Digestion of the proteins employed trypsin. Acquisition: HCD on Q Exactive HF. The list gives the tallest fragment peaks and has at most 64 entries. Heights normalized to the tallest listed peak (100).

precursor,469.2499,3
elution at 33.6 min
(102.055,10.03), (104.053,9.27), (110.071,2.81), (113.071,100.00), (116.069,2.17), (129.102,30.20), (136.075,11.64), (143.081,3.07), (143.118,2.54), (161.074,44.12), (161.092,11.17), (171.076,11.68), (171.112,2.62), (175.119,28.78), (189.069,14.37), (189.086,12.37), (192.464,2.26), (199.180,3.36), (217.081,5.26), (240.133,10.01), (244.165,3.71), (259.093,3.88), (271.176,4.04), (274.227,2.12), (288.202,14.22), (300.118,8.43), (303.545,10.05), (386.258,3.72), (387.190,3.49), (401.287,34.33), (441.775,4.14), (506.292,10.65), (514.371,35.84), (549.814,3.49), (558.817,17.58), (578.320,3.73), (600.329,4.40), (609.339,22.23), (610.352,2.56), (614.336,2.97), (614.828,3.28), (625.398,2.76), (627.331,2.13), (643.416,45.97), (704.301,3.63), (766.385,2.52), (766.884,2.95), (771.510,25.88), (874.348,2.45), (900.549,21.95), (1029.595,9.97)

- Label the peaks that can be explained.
  175.119 y1 +R, 288.202 y2 +I, 401.287 y3 +L, 514.371 y4 +I, 643.416 y5 +E, 771.510 y6 +K, 386.258 y6^2+, 900.549 y7 +E, 1029.595 y8 +E, 558.817 y9^2+ +S, 609.339 y10^2+ +T, 189.069 b2 +GM, 271.176 y2-NH3, 625.398 y5-H2O, 441.775 y7-H2O^2+, 506.292 y8-H2O^2+, 549.814 y9-H2O^2+, 600.329 y10-H2O^2+, 161.074 a2, 161.092 int(TS-CO), 171.076 int(TS-H2O), 189.086 int(TS), 217.081 int(SE), 259.093 int(EE), 387.190 int(EEK), 102.055 imm(E), 104.053 imm(M)

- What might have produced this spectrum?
  GMTSEEKEILIR
Estimated probability: 0.99

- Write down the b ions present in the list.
  b2.

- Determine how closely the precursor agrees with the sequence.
  The calculated m/z is 469.2500, so the error is -0.3 ppm.

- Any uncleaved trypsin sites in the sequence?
  1; cleavage was missed after K7.

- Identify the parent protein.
  Periostin (POSTN, Q15063), residues 543 to 554.